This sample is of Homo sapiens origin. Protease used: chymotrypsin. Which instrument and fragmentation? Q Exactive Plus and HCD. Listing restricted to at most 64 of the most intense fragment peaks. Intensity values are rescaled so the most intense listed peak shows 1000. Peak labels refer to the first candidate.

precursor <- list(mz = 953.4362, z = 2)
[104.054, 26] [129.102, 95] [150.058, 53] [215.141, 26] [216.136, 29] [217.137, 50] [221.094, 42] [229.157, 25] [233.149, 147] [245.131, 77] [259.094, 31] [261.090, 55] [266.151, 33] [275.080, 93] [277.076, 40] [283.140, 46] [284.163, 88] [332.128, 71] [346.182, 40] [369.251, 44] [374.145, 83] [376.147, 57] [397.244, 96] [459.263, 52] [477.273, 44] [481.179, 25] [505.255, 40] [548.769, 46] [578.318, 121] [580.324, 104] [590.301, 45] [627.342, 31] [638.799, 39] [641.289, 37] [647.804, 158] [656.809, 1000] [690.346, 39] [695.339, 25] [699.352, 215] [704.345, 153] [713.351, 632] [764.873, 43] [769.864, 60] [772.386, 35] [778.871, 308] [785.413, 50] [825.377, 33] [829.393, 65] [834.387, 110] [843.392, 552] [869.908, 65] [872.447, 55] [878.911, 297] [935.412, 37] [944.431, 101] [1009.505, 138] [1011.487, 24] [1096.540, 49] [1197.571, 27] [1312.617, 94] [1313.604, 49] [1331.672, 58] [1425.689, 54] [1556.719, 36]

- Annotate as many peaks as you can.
  150.058 y1 +M, 221.094 y2 +A, 481.179 y4 +ME, 259.094 b2 +EE, 627.342 b5 +LVR, 785.413 b7 +AS, 872.447 b8 +S, 1009.505 b9 +H, 505.255 b9^2, 1096.540 b10 +S, 548.769 b10^2, 1197.571 b11 +T, 1312.617 b12 +D, 656.809 b12^2, 1425.689 b13 +L, 713.351 b13^2, 1556.719 b14 +M, 778.871 b14^2, 843.392 b15^2 +E, 878.911 b16^2 +A, 332.128 y3-H2O, 647.804 b12-H2O^2, 704.345 b13-H2O^2, 769.864 b14-H2O^2, 834.387 b15-H2O^2, 869.908 b16-H2O^2, 944.431 p-H2O^2, 217.137 LM-CO internal, 245.131 LM internal, 261.090 ME internal, 104.054 M immonium

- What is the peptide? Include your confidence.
  EELVRASSHSTDLMEAM (confidence 0.99)

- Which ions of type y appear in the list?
  y1, y2 and y4.

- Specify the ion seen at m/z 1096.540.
  m/z 1096.540 is b10: the first 10 residues (EELVRASSHS), charge 1+.